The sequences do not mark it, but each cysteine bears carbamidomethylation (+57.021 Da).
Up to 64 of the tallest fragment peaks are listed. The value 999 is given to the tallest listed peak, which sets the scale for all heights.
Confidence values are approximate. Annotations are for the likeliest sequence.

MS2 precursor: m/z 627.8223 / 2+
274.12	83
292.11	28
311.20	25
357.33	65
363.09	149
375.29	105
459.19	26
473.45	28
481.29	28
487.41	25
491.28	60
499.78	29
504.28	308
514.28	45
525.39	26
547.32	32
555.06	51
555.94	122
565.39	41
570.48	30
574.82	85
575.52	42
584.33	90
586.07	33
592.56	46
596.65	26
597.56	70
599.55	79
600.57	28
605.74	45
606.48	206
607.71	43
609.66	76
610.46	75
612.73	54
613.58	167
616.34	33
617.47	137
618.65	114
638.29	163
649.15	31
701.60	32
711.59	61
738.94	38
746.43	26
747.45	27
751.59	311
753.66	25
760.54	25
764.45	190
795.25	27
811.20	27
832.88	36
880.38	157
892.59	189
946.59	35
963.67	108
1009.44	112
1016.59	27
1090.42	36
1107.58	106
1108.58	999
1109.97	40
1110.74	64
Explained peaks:
* 375.29 = y3
* 504.28 = y4
* 617.47 = y5
* 764.45 = y6
* 892.59 = y7
* 963.67 = y8
* 1110.74 = y9
* 555.94 = y9++
* 292.11 = b2
* 363.09 = b3
* 491.28 = b4
* 638.29 = b5
* 751.59 = b6
* 880.38 = b7
* 1009.44 = b8
* 1108.58 = b9
* 357.33 = y3-H2O
* 746.43 = y6-H2O
* 747.45 = y6-NH3
* 946.59 = y8-NH3
* 274.12 = b2-H2O
Proposed sequence: (carb)-TFAQFLEEVK
Match probability: 0.90
PTMs: carbamylation on the N-terminus
Elemental formula: C58H87N13O18
Monoisotopic mass: 1253.6292 Da
Intensity explained: 61%
Bonds covered: 9 of 9
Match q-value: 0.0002
Source protein: Surfactin synthase subunit 2 (srfAB, Q04747)
Location: 1344-1353
Organism: Bacillus subtilis
Neutral mass: 1253.630 Da
Order taken from the database: none

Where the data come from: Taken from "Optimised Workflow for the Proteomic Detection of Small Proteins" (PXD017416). The specimen is from Bacillus subtilis subsp. subtilis str. 168. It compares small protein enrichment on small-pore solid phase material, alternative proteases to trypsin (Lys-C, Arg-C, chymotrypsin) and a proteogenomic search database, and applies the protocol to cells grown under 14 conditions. Experimental condition: strain: 168 trp+; material: cells; extract: Lys-C digest; method: LTQ Orbitrap Elite, CID. Protein cleavage by trypsin. How were the ions fragmented? By CID. Fragments were measured at unit resolution, so match them within 0.5 m/z.